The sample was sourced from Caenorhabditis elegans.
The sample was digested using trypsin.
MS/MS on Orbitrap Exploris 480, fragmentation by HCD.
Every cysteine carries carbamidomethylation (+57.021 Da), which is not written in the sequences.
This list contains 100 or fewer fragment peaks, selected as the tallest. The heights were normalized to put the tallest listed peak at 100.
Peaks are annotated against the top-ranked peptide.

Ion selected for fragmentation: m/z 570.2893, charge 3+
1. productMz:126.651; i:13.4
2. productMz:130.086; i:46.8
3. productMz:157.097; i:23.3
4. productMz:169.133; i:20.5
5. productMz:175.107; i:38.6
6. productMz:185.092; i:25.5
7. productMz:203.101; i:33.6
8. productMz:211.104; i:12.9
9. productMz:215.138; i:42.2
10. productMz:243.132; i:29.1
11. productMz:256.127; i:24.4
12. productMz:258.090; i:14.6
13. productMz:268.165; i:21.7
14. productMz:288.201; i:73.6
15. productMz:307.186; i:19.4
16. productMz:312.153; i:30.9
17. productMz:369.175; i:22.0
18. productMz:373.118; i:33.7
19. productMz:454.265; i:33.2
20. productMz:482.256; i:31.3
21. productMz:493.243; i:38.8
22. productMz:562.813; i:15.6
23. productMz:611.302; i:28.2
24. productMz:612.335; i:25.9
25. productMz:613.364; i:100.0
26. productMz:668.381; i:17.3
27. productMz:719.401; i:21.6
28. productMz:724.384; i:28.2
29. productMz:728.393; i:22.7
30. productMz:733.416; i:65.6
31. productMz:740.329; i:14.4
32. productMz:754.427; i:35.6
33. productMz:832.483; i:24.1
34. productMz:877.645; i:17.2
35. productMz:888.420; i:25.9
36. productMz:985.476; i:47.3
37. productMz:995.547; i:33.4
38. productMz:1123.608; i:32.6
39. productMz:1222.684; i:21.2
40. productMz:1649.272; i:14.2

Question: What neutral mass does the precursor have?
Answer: The neutral mass is 1707.846 Da, from (m/z − 1.00728) × 3.

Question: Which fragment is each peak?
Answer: 288.20: y2+ +LR | 613.36: y5+ +PLD | 307.19: y5++ | 728.39: y6+ +D | 888.42: y7+ +C | 985.48: y8+ +P | 493.24: y8++ | 243.13: b2+ +IE | 611.30: b6+ | 724.38: b7+ +L | 215.14: a2+ | 268.17: int. GLP | 312.15: int. PVD | 369.18: int. PVDG | 373.12: int. PCD | 482.26: int. PVDGL

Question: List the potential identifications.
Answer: IEPVDGLPCDPLDLR
Chance of being right: 99%

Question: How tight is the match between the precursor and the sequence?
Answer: The deviation from the calculated m/z of 570.2907 is -2.4 ppm.

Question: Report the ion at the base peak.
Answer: The ion y5+ accounts for m/z 613.364: the last 5 residues (PLDLR), charge 1+.

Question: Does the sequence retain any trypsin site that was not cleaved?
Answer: Count: 0.